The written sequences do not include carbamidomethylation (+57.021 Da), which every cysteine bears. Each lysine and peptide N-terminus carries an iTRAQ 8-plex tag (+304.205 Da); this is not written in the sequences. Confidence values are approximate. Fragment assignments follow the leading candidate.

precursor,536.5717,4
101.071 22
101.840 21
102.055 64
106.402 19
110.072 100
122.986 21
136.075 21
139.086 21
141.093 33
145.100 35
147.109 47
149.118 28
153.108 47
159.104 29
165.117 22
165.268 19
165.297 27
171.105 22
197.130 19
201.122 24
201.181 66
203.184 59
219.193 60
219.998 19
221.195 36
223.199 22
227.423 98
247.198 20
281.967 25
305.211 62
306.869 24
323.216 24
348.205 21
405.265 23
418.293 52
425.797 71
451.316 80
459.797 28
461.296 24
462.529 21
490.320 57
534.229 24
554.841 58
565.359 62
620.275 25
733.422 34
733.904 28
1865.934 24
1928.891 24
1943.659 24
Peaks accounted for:
ion	m/z
y1	451.316
y2	565.359
b1	418.293
b2^2	425.797
b3^2	490.320
b4^2	554.841
b7^2	733.422
imm E	102.055
cleaved tag	305.211
Top candidate: IKEELEDLNK (0.99)
PTMs: only the fixed ones | Molecular formula: C74[13C]21H163N22[15N]3O29 | Monoisotopic mass: 2142.2664 Da | Bonds covered: 7 of 9 | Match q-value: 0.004 | From protein: Syntaxin 2 (STX2, A0A8C2RLG4) | Position in protein: 70-79 | Measured neutral mass: 2142.258 Da | Order not shown by the fragments: L5-D7

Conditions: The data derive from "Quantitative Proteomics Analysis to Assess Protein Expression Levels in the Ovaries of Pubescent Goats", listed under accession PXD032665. Source species: Capra hircus. The sample: strain: Anhui white goat; material: ovary; itraq mix: prepubertal and pubertal ovaries. Enzyme: trypsin. The peptides were measured on Q Exactive HF.